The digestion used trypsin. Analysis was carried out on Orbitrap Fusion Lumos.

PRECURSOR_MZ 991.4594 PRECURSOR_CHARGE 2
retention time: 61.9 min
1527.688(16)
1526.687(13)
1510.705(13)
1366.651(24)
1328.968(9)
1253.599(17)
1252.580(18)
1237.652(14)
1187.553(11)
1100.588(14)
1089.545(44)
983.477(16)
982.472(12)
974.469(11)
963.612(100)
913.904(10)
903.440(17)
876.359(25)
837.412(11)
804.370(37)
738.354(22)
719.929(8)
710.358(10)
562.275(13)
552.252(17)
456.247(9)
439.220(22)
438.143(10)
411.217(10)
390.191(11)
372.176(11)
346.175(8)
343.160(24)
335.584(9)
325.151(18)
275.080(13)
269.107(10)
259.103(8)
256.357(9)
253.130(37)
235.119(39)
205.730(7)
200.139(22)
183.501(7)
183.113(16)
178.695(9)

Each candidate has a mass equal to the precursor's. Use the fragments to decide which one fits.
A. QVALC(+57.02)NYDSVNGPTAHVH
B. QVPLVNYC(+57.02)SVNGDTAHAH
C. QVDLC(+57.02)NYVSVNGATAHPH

Option C: QVDLC(+57.02)NYVSVNGATAHPH.

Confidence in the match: confident, 99%
Peak assignments: a2 (200.139), y2-18 (235.119), y2 (253.130), int(C(+57.02)N) (275.080), b3-18 (325.151), b3 (343.160), y3-18 (372.176), y3 (390.191), int(C(+57.02)NY) (438.143), b4-17 (439.220), b4 (456.247), y5 (562.275), y8 (804.370), b7-17 (876.359), y9 (903.440), parent-18^2+ (982.472), y11 (1089.545), y13 (1366.651), y14 (1526.687), y14 isotope (1527.688)